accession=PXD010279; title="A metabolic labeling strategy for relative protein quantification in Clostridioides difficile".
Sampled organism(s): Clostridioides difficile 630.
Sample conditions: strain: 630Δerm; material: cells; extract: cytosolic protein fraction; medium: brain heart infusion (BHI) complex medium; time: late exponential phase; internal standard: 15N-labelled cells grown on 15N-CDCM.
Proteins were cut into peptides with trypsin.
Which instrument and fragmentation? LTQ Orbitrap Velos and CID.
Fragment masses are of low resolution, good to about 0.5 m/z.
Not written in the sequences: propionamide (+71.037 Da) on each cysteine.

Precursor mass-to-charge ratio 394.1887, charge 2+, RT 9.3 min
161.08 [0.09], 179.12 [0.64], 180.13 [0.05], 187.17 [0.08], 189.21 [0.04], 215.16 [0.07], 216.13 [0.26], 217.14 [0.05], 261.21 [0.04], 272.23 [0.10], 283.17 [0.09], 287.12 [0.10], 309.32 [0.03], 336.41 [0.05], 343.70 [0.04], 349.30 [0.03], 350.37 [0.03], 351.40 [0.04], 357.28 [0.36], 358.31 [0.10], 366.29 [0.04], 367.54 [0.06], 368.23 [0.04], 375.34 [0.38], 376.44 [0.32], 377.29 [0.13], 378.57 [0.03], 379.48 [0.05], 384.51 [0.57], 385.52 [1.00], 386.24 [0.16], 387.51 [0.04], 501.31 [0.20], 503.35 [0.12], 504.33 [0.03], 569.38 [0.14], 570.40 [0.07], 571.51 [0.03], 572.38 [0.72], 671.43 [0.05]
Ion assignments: 216.13 = b2 | 272.23 = y2 | 287.12 = b3 | 343.70 = y6^2 | 368.23 = y3-H2O | 385.52 = parent-H2O^2 | 386.24 = y3 | 501.31 = y4 | 572.38 = y5
Putative IDs:
1. TNADNPR	0.99
Molecular formula: C30H50N12O13 | Calculated monoisotopic mass: 786.3620 Da | Error: +1.0 ppm | Intensity explained: 41% | Cleavages seen: 5 of 6 | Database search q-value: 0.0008 | Protein match: Pyruvate, phosphate dikinase (ppdK, Q181Z4) | Organism: Clostridioides difficile | Neutral mass: 786.363 Da